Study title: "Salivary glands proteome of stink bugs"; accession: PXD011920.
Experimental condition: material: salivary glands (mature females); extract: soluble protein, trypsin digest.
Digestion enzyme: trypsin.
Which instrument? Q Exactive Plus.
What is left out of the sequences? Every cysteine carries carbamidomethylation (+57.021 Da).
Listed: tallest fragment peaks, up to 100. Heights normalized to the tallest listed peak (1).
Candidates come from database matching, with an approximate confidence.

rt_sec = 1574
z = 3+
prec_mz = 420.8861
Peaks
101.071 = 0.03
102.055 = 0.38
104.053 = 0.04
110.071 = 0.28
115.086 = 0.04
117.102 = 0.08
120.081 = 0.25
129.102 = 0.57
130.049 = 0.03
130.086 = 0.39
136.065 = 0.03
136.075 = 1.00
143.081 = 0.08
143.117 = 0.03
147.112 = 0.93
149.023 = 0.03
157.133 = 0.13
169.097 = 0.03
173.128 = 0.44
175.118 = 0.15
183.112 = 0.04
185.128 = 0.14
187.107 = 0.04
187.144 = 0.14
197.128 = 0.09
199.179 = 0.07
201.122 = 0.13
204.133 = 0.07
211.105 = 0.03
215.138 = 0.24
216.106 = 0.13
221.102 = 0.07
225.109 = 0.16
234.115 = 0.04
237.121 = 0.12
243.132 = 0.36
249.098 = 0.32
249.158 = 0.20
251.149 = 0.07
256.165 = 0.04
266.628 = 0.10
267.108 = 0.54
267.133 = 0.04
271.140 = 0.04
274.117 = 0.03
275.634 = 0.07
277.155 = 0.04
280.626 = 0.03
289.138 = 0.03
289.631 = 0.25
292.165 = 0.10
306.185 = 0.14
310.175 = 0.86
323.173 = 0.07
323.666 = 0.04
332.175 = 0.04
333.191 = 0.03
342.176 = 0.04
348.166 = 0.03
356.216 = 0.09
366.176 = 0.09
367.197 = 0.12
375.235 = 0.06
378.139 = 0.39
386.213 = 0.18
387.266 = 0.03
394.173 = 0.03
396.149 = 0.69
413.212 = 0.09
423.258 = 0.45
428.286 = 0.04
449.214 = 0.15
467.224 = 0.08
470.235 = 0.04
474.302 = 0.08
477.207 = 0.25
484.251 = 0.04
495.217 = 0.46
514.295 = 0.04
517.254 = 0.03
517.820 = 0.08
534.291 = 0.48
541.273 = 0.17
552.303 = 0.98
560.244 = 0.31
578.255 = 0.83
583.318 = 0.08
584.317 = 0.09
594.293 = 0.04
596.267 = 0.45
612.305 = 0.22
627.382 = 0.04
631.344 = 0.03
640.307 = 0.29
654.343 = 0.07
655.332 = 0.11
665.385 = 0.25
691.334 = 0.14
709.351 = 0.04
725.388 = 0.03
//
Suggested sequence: EHEVTIELYK
Est. probability: 99%
Elemental formula: C57H89N13O19
Theoretical neutral mass: 1259.6398 Da
Precursor mass error: -2.6 ppm
Matched intensity: 72%
Bonds covered: 8 of 9
Observed mass: 1259.636 Da
Explained peaks: {"147.112": "y1", "310.175": "y2", "423.258": "y3", "552.303": "y4", "665.385": "y5", "267.108": "b2", "396.149": "b3", "495.217": "b4", "596.267": "b5", "709.351": "b6", "129.102": "y1-18", "130.086": "y1-17", "292.165": "y2-18", "534.291": "y4-18", "249.098": "b2-18", "378.139": "b3-18", "477.207": "b4-18", "578.255": "b5-18", "289.631": "b5-18^2+", "691.334": "b6-18", "102.055": "a1", "467.224": "a4", "173.128": "int(VT-28)", "183.112": "int(VT-18)", "187.144": "int(TI-28)", "197.128": "int(TI-18)", "201.122": "int(VT)", "215.138": "int(TI)", "243.132": "int(IE)", "249.158": "int(LY-28)", "277.155": "int(LY)", "348.166": "int(HEV-18)", "356.216": "int(IEL)", "366.176": "int(HEV)", "110.071": "H immonium", "136.075": "Y immonium"}
Looks chimeric with: KGQSLIIMPNR, 3+, precursor 419.58. Ions: y1 175.118, y3 386.213, b5 514.295, y4 517.254, b6 627.382